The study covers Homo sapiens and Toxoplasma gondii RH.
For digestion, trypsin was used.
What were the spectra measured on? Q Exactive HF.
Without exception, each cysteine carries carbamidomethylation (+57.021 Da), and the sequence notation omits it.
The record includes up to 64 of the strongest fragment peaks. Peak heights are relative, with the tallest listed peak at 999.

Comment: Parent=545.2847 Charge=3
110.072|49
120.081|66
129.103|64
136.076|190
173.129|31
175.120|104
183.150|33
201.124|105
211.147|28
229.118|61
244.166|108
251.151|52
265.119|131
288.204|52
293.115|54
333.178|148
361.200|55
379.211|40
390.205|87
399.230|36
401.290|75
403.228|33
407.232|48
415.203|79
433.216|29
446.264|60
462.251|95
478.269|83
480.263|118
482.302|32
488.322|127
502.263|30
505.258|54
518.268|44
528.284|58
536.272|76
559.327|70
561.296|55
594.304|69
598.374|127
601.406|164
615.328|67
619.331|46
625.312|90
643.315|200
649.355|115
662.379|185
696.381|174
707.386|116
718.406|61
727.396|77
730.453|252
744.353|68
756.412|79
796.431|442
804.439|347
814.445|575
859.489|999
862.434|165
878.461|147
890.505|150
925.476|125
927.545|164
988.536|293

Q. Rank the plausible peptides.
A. HLQTYLSENM(+15.99)LLR - confident, 99%

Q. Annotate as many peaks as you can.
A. 110.07 = Imm-H, 136.08 = Imm-Y, 175.12 = y1, 251.15 = b2, 288.20 = y2, 361.20 = b3-H2O, 379.21 = b3, 401.29 = y3, 462.25 = b4-H2O, 480.26 = b4, 598.37 = y5-CH4SO, 615.33 = a5, 619.33 = y10-H2O 2+, 625.31 = b5-H2O, 643.32 = b5, 662.38 = y5, 756.41 = b6, 814.45 = y7-CH4SO, 878.46 = y7
Further peaks fit a co-eluting peptide: VEEELSLLR, charge 2, m/z 544.31; its peaks: 229.12 = b2, 488.32 = y4, 601.41 = y5, 730.45 = y6, 859.49 = y7, 988.54 = y8